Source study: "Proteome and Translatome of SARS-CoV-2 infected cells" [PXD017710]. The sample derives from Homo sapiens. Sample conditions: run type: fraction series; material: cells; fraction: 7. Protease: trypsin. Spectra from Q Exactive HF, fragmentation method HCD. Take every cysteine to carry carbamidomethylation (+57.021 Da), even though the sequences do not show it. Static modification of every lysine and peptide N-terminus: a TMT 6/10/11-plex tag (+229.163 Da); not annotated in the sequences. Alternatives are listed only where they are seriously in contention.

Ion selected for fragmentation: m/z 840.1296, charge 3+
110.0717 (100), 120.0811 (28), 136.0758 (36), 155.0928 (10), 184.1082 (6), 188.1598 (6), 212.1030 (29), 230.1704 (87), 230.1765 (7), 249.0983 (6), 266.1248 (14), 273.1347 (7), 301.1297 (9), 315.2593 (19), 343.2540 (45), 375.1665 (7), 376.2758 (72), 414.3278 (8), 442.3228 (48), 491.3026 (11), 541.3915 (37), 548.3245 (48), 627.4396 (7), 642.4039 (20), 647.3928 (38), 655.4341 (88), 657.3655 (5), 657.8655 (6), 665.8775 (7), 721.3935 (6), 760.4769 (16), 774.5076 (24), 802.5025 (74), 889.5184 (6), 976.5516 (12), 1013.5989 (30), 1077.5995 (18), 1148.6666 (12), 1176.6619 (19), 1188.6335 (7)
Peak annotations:
376.28	y1 +K
491.30	y2 +D
548.32	y3 +G
647.39	y4 +V
760.48	y5 +I
889.52	y6 +E
976.55	y7 +S
1077.60	y8 +T
343.25	b1 +L
442.32	b2 +V
541.39	b3 +V
655.43	b4 +N
802.50	b5 +F
1013.60	b7 +PN
1176.66	b8 +Y
657.37	b9++ +H
721.39	b10++ +Q
1188.63	y9-NH3
315.26	a1
414.33	a2
627.44	a4
774.51	a5
1148.67	a8
184.11	internal PN-CO
212.10	internal PN
266.12	internal HQ
273.13	internal YH-CO
301.13	internal YH
375.17	internal PNY
110.07	H immonium
120.08	F immonium
136.08	Y immonium
230.17	whole tag
657.87	b9++ isotope
Putative peptide: LVVNFPNYHQTSEIVGDK (confidence 0.99)
Modified residues: only the fixed ones
Formula: C109[13C]8H182N26[15N]2O33
Calculated mass: 2517.3633 Da
Precursor error: +1.4 ppm
Matched intensity: 95%
From protein: Gastrotropin (FABP6, P51161)
Position in protein: 91-108
Residues whose order the peaks leave open: P6-N7